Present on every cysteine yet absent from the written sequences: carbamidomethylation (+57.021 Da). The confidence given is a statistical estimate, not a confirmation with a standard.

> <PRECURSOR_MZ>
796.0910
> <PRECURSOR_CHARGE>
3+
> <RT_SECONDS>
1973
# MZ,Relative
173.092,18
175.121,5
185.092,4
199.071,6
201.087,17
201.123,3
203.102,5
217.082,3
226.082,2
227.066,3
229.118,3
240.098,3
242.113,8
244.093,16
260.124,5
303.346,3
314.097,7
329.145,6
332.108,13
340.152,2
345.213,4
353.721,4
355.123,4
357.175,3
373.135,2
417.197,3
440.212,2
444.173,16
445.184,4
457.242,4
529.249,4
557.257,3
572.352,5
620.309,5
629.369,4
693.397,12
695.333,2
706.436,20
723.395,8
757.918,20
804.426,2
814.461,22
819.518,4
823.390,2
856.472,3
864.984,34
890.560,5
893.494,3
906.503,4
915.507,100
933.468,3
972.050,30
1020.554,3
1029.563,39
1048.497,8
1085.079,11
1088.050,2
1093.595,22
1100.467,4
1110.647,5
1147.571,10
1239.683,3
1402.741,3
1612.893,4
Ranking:
1) AEQDITTLEQSISRLEGQVLR [99%]
Modified residues: none | Molecular formula: C100H172N30O37 | Theoretical neutral mass: 2385.2500 Da | Precursor error: +0.5 ppm | Share of listed intensity explained: 71% | Cleavages seen: 11 of 20 | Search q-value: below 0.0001 | Protein match: Leucine-rich repeat flightless-interacting protein 2 (LRRFIP2, Q9Y608) | Observed mass: 2385.251 Da
Ion assignments: 173.092 [a2+] | 175.121 [y1+] | 185.092 [TT-H2O internal] | 201.087 [b2+] | 201.123 [SI internal] | 203.102 [TT internal] | 229.118 [DI internal] | 244.093 [QD internal] | 329.145 [b3+] | 355.123 [EQD-H2O internal] | 357.175 [QDI internal] | 373.135 [EQD internal] | 444.173 [b4+] | 557.257 [b5+] | 572.352 [y5+] | 629.369 [y11++] | 693.397 [y12++] | 757.918 [y13++] | 814.461 [y14++] | 856.472 [y15-NH3++] | 864.984 [y15++] | 906.503 [y16-H2O++] | 915.507 [y16++] | 972.050 [y17++] | 1020.554 [y18-H2O++] | 1029.563 [y18++] | 1085.079 [y19-NH3++] | 1093.595 [y19++]

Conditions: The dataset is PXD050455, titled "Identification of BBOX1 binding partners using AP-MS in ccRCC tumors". Sample species: Homo sapiens. Sample details: material: cell-derived xenograft tumor; extract: HA-agarose immunoprecipitate, tryptic digest. The proteins had been digested by trypsin. Precursors were fragmented using HCD; instrument: Q Exactive HF.